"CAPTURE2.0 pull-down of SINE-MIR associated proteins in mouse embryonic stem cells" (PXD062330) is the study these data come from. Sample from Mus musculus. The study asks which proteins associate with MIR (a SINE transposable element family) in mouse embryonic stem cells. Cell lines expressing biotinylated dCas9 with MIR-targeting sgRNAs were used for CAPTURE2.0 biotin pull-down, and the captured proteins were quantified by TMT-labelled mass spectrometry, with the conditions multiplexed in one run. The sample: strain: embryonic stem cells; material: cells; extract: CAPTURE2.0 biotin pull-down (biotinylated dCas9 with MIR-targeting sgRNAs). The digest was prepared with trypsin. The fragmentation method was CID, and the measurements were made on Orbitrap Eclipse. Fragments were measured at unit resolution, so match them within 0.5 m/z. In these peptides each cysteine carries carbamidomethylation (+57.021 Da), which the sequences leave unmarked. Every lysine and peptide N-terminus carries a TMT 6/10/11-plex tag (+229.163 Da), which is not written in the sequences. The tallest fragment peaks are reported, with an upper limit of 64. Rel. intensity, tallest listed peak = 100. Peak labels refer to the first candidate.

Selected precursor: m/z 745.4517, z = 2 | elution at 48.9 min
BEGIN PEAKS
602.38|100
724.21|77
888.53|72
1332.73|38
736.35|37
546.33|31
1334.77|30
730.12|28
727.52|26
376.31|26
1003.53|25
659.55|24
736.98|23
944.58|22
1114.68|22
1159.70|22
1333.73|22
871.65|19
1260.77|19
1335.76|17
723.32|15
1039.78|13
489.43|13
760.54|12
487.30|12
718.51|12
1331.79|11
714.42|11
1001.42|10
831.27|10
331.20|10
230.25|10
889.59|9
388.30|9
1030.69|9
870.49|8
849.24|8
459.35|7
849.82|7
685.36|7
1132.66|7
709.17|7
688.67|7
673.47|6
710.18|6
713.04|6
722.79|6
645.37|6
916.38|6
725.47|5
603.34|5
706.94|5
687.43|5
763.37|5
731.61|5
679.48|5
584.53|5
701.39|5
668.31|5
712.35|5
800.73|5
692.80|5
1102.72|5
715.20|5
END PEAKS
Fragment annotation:
- y1 +K, 376.31
- y2 +L, 489.43
- y3 +G, 546.33
- y4 +L, 659.55
- y5 +T, 760.54
- y6 +Q, 888.53
- y7 +D, 1003.53
- y8 +V, 1102.72
- y9 +G, 1159.70
- b1 +T, 331.20
- b2 +G, 388.30
- b3 +V, 487.30
- b4 +D, 602.38
- b7 +QTL, 944.58
- b9 +GL, 1114.68
- y6-18, 870.49
- y6-17, 871.65
- b5-18, 712.35
- a3, 459.35
- prec-18(2+), 736.35
- b4 iso1, 603.34
- y6 iso1, 889.59
Putative peptide: TGVDQTLGLK
How sure: 99%
Runners-up: n/a
Molecular formula: C60[13C]8H118N14[15N]2O20 | Explained intensity: 49% | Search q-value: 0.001 | From protein: Zinc finger protein 280C (Znf280c, Q6P3Y5) | Residues: 171-180 | Organism: Mus musculus | Measured neutral mass: 1488.889 Da | Residues whose order the peaks leave open: none